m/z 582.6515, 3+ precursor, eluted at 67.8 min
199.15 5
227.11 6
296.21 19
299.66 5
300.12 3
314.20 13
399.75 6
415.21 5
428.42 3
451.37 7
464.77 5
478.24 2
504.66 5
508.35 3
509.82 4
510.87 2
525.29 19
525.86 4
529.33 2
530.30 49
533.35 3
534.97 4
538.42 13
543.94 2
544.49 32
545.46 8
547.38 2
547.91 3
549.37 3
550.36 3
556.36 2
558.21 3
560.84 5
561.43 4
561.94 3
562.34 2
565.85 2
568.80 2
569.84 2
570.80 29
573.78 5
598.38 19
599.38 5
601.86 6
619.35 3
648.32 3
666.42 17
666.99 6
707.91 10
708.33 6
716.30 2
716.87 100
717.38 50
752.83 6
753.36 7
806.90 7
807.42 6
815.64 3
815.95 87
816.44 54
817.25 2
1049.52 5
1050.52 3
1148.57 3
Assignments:
mz,ion
314.20,y3 +PTP
415.21,y4 +T
544.49,y5 +E
509.82,b7^2
601.86,b9^2 +AL
666.42,b10^2 +E
716.87,b11^2 +T
815.95,b13^2 +PT
199.15,y2-H2O
296.21,y3-H2O
707.91,b11-H2O^2
Best candidate: (+304.21)-TVHGVGYALETPTP
Assignment confidence: 0.99
Mods: a TMTpro tag on the N-terminus | Chemical formula: C73[13C]7H125N17[15N]2O24 | Monoisotopic mass: 1744.9320 Da | Share of listed intensity explained: 42% | Cleavages seen: 5 of 13 | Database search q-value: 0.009 | Protein: Putative two-component system response regulator (KY5_5415c, A0A291QG50) | Location: 233-246 | Organism: Streptomyces formicae | Neutral mass: 1744.933 Da | Order not fixed by the main ion series: T1-Y7, A8-L9, P12-T13

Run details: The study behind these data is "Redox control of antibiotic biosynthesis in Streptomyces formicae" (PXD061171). The biological material was derived from Streptomyces formicae. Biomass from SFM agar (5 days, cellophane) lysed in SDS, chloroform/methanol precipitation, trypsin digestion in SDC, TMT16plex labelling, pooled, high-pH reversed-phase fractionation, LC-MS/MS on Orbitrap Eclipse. Sample conditions: material: whole-cell biomass; medium: SFM agar; time: 5 days growth. Proteolysis: trypsin. Instrument: Orbitrap Eclipse, CID. Fragment m/z values are accurate only to about 0.5.